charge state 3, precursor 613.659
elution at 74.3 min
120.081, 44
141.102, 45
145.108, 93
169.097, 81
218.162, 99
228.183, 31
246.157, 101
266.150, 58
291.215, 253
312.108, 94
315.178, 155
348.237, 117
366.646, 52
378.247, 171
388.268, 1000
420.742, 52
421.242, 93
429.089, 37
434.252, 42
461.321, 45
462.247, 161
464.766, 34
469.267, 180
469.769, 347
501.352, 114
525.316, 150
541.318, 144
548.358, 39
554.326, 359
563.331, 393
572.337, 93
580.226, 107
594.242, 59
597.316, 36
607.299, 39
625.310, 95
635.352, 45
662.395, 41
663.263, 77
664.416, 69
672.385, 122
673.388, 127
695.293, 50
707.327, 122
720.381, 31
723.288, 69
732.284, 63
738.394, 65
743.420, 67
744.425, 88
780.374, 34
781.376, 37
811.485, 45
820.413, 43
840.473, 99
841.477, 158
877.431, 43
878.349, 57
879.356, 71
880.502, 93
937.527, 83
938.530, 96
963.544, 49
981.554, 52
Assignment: [iTRAQ4plex]-AS[Phospho]PNLIGATGANSLGK[iTRAQ4plex]
Est. probability: 90%
Modifications: an iTRAQ 4-plex tag on the N-terminus, phosphorylation on S2 and an iTRAQ 4-plex tag on K16
Share of listed intensity explained: 12%
Backbone bonds with an ion: 9 of 15
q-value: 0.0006
Protein match: Myocyte-specific enhancer factor 2A (MEF2A, Q02078)
Location: 234-249
Stretches of unproven order: A1-N4, A8-A11
Peaks accounted for:
120.081, 44 "?"
141.102, 45 "?"
145.108, 93 "intact tag"
169.097, 81 "?"
218.162, 99 "?"
228.183, 31 "?"
246.157, 101 "?"
266.150, 58 "?"
291.215, 253 "y(1)"
312.108, 94 "?"
315.178, 155 "?"
348.237, 117 "y(2)"
366.646, 52 "?"
378.247, 171 "?"
388.268, 1000 "?"
420.742, 52 "?"
421.242, 93 "?"
429.089, 37 "?"
434.252, 42 "?"
461.321, 45 "y(3)"
462.247, 161 "?"
464.766, 34 "?"
469.267, 180 "?"
469.769, 347 "?"
501.352, 114 "?"
525.316, 150 "?"
541.318, 144 "?"
548.358, 39 "y(4)"
554.326, 359 "?"
563.331, 393 "?"
572.337, 93 "?"
580.226, 107 "?"
594.242, 59 "b(4)"
597.316, 36 "?"
607.299, 39 "?"
625.310, 95 "?"
635.352, 45 "?"
662.395, 41 "y(5)"
663.263, 77 "?"
664.416, 69 "?"
672.385, 122 "?"
673.388, 127 "?"
695.293, 50 "?"
707.327, 122 "b(5)"
720.381, 31 "?"
723.288, 69 "?"
732.284, 63 "?"
738.394, 65 "?"
743.420, 67 "?"
744.425, 88 "?"
780.374, 34 "?"
781.376, 37 "?"
811.485, 45 "?"
820.413, 43 "b(6)"
840.473, 99 "?"
841.477, 158 "?"
877.431, 43 "b(7)"
878.349, 57 "?"
879.356, 71 "?"
880.502, 93 "?"
937.527, 83 "?"
938.530, 96 "?"
963.544, 49 "?"
981.554, 52 "?"

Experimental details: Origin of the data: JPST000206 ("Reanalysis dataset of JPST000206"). The sample analysed here came from Homo sapiens. The sample: strain: HCT116; material: cells; extract: IMAC phosphopeptide enrichment; itraq mix: metastatic clone (116, 117) and non-metastatic parent clone (114, 115). Proteins were cut into peptides with trypsin. Acquisition instrument: LTQ Orbitrap Velos.